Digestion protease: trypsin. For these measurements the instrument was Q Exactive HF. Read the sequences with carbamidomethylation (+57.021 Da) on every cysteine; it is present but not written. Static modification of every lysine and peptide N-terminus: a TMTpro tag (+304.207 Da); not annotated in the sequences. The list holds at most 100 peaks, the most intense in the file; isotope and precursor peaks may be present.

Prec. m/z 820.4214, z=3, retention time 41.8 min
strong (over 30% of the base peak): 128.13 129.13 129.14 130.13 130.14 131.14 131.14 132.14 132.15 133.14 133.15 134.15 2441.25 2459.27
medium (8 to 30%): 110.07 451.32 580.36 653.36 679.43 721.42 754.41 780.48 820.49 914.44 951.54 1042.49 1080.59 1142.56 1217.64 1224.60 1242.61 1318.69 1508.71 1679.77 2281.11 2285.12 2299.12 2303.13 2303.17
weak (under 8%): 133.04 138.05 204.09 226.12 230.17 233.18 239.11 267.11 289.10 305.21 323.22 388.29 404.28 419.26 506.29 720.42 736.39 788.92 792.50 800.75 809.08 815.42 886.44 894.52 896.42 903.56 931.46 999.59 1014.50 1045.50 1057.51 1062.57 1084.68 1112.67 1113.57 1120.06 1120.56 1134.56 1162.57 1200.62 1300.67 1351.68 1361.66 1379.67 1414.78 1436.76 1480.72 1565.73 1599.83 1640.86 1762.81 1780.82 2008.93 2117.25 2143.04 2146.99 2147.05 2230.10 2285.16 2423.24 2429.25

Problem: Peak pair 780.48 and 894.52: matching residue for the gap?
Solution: The two peaks differ by 114.04; this matches asparagine (N), residue mass 114.04.

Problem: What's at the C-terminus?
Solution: Lysine (K)

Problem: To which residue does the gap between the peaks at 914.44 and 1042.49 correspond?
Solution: gap=128.05; residue=glutamine (Q); residue mass=128.06

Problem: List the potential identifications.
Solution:
#1 NSFTCQVTHEGNTVEK | secure, 99%

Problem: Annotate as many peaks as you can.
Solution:
* 451.32 = y1
* 580.36 = y2
* 679.43 = y3
* 780.48 = y4
* 894.52 = y5
* 951.54 = y6
* 1080.59 = y7
* 1217.64 = y8
* 1318.69 = y9
* 419.26 = b1
* 506.29 = b2
* 653.36 = b3
* 754.41 = b4
* 914.44 = b5
* 1042.49 = b6
* 1242.61 = b8
* 1379.67 = b9
* 1508.71 = b10
* 1565.73 = b11
* 1679.77 = b12
* 1780.82 = b13
* 2008.93 = b15
* 1062.57 = y7-18
* 1200.62 = y8-17
* 1300.67 = y9-18
* 736.39 = b4-18
* 896.42 = b5-18
* 1224.60 = b8-18
* 1361.66 = b9-18
* 1762.81 = b13-18
* 886.44 = a5
* 1014.50 = a6
* 1351.68 = a9
* 1480.72 = a10
* 239.11 = int(TH)
* 267.11 = int(HE)
* 289.10 = int(CQ)
* 110.07 = imm. H
* 133.04 = imm. C(cam)
* 305.21 = whole tag
* 128.13 = reporter ion
* 129.13 = reporter ion
* 129.14 = reporter ion
* 130.13 = reporter ion
* 130.14 = reporter ion
* 131.14 = reporter ion
* 131.14 = reporter ion
* 132.14 = reporter ion
* 132.15 = reporter ion
* 133.14 = reporter ion
* 133.15 = reporter ion
* 134.15 = reporter ion

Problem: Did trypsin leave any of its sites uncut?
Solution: No site was missed.

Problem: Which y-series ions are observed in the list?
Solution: y1, y2, y3, y4, y5, y6, y7, y8 and y9.

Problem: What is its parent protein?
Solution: Ig lambda-2 chain C region (P20767), residues 81 to 96 (not unique: other genes encoding it, 1).

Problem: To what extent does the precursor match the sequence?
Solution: Expected m/z 820.4209; deviation +0.7 ppm.